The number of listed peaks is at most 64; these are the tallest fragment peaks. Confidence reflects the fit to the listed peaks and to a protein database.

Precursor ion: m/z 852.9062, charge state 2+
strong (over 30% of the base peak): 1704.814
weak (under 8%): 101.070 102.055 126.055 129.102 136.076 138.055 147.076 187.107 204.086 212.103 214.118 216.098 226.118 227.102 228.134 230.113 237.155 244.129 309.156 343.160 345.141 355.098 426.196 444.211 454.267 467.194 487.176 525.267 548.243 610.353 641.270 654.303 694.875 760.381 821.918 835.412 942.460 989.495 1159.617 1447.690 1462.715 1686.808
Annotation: 760.381 y7, 989.495 y9, 230.113 b2, 345.141 b3, 129.102 y1-H2O, 244.129 y2-NH3, 212.103 b2-H2O, 1704.814 precursor, 101.070 Imm-Q
Top hit: TQDSANVTQPSLDSNK (confidence 0.90)
Modifications: none; Elemental formula: C68H113N21O30; Theoretical neutral mass: 1703.7962 Da; Precursor mass error: +1.0 ppm; Explained intensity: 66%; Bond coverage: 4 of 15; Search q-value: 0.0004; From protein: Serine/threonine-protein kinase 10 (Stk10, O55098); Order taken from the database: T1-Q2, S4-V7, T8-Q9, P10-K16

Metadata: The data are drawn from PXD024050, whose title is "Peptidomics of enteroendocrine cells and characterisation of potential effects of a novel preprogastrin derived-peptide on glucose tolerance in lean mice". Derived from Mus musculus. These are peptides measured without any protease digest. The spectra were recorded on Q Exactive.